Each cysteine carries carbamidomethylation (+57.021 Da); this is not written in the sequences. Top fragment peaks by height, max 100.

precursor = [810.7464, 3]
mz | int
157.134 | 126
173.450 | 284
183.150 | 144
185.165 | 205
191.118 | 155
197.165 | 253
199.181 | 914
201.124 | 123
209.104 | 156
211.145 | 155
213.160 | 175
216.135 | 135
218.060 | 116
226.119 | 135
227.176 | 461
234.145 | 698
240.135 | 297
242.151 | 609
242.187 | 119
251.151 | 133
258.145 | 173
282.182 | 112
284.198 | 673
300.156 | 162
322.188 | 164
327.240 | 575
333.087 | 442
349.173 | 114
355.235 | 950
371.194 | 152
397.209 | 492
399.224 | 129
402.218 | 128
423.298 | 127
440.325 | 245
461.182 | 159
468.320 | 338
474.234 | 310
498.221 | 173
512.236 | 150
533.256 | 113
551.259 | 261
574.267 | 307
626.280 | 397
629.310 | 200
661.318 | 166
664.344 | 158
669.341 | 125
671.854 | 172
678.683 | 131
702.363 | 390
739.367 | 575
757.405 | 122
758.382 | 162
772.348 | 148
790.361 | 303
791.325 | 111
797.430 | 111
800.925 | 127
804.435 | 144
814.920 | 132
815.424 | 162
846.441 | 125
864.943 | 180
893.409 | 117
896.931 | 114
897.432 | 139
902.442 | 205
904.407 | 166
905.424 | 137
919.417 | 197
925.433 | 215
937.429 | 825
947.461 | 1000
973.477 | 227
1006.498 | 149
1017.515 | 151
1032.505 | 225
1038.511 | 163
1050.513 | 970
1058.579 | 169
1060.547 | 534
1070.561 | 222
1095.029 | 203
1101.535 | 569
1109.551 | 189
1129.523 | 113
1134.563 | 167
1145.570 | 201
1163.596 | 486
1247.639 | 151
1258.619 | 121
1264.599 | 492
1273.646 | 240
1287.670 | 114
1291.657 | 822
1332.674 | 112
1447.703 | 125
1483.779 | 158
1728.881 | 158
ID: KICGDKPLACNILHALNDYSK
Posterior probability: 50%
Competing matches: KICGDKPLACNILHAINDYSK (confidence 50%)
These differ only by I and L, which have the same mass.
Precursor neutral mass: 2429.217 Da
Ion assignments under the best match:
  947.461 y_8
  234.145 y_2
  739.367 y_6
  1060.547 y_9
  397.209 y_3
  333.087 internal CGD
  626.280 y_5
  702.363 b_6
  474.234 y_8^2+
  574.267 b_5
  1095.029 y_19^2+
  629.310 b_11^2+
  864.943 y_15^2+
  322.188 internal LHA
  461.182 internal CGDK
  1483.779 b_13
  1728.881 y_15
  1017.515 b_18^2+
  512.236 y_4
  1006.498 y_18-NH3^2+
  216.135 y_2-H2O
  402.218 b_3
  1447.703 y_12
  669.341 internal PLACNI
  846.441 b_15^2+
  242.187 b_2
  1287.670 y_11
  282.182 internal PLA

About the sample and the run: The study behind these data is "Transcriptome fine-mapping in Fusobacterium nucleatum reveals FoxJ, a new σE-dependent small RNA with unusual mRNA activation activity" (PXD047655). Species: Fusobacterium nucleatum subsp. nucleatum ATCC 23726. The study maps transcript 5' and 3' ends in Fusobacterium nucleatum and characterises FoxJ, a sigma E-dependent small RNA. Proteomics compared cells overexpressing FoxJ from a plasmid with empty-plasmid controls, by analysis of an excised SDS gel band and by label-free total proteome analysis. Cleavage enzyme: trypsin. Mass spectrometer Orbitrap Fusion, fragmentation HCD.